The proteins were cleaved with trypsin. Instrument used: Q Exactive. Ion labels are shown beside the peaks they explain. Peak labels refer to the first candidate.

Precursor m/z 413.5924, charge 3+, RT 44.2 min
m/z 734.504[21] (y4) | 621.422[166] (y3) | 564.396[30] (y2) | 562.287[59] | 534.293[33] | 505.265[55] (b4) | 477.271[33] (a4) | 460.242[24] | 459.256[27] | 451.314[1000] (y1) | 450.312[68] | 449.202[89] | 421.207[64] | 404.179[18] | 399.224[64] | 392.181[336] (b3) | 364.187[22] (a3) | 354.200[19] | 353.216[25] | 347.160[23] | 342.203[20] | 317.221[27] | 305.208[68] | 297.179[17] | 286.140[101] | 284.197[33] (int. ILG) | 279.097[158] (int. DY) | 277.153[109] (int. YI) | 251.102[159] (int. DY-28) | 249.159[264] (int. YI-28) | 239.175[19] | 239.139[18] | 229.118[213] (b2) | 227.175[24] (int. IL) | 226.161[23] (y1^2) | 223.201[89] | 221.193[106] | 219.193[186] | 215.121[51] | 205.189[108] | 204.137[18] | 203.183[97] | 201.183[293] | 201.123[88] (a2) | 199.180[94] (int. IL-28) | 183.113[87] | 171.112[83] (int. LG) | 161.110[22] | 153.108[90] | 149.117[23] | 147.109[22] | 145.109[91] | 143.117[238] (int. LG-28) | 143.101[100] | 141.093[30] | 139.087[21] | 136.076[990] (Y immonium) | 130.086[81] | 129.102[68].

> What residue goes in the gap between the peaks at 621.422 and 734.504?
Observed difference: 113.082. Matching residue: leucine or isoleucine (L/I). Residue mass: 113.084.

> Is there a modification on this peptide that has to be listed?
Yes. Modification entry: an iTRAQ 8-plex tag on K8.

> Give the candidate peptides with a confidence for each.
LDYILGLK(+304.21)
Conf.: 99%
Alternative assignments: none close

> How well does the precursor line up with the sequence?
Theory gives m/z 413.5936; the error is then -2.8 ppm.